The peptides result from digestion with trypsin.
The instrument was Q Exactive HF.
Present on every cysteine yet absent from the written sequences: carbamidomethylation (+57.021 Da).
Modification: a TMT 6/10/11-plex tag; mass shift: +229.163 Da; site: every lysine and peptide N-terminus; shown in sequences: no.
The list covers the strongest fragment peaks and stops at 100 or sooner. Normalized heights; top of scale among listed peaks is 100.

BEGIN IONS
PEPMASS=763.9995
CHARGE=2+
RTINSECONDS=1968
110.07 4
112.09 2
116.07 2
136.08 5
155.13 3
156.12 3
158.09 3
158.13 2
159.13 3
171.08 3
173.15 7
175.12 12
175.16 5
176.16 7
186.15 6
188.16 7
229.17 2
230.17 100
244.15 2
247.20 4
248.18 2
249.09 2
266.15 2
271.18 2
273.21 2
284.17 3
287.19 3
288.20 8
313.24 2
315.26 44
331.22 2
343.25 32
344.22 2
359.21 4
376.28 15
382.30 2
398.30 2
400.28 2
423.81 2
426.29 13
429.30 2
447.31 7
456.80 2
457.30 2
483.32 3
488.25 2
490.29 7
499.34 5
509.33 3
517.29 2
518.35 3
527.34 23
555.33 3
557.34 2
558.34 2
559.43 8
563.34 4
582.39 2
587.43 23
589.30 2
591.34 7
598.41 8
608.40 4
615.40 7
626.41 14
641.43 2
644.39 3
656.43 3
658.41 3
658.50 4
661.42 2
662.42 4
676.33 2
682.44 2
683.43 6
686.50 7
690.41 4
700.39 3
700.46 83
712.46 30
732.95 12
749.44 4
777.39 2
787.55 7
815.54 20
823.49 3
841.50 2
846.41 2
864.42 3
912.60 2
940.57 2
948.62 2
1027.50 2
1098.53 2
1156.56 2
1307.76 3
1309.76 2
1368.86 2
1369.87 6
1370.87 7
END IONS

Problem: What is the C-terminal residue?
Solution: Lysine, K.

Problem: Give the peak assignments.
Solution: cleaved tag = 230.17, y1 = 376.28, y2-18 = 429.30, y2 = 447.31, b4^2+ = 456.80, y3 = 518.35, a1 = 559.43, b1 = 587.43, y4 = 615.40, a2 = 658.50, b2 = 686.50, y5 = 712.46, a3 = 787.55, b3 = 815.54, y6-18 = 823.49, y6 = 841.50, b4 = 912.60, y7 = 940.57

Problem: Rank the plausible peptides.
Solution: KVEPPAAK
Estimated probability: 99%
Could also be: -